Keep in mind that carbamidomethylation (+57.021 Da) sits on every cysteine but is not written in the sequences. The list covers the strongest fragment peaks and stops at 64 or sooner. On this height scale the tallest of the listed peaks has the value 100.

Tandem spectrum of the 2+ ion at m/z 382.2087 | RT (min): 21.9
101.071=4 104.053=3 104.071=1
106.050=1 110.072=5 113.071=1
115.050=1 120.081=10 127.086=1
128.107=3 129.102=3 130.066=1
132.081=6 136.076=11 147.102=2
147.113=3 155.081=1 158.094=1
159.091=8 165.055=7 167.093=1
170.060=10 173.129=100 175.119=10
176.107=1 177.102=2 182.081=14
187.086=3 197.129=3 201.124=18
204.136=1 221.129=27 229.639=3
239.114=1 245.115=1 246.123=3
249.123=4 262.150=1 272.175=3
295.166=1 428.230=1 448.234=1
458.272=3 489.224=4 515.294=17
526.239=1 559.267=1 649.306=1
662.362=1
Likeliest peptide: TFGPVSR
Certainty: 0.98
Other possibilities: none close
Modifications: none | Calculated monoisotopic mass: 762.4024 Da | Error: +0.5 ppm | Bonds covered: 5 of 6 | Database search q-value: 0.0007 | Protein: Eukaryotic translation initiation factor 3 subunit G (Os02g0788400, A3AC46) | Measured neutral mass: 762.403 Da
Annotation:
- imm. F, 120.081
- y1-NH3, 158.094
- y1, 175.119
- a2, 221.129
- y4++, 229.639
- b2, 249.123
- y2, 262.150
- y4, 458.272
- y5, 515.294
- y6, 662.362

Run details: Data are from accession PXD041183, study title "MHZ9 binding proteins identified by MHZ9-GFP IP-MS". Species: Oryza sativa. The study identifies proteins that bind the rice protein MHZ9 by immunoprecipitation and mass spectrometry. Ethylene-treated etiolated seedlings expressing GFP-MHZ9 were to be compared with wild-type seedlings as negative control. Recorded for this sample: material: etiolated seedlings; treatment: ethylene; dose: 10 μL/L; time: 8 h ethylene, 2-day-old seedlings; extract: GFP-Trap immunoprecipitation. Digestion enzyme: trypsin. MS used: Q Exactive.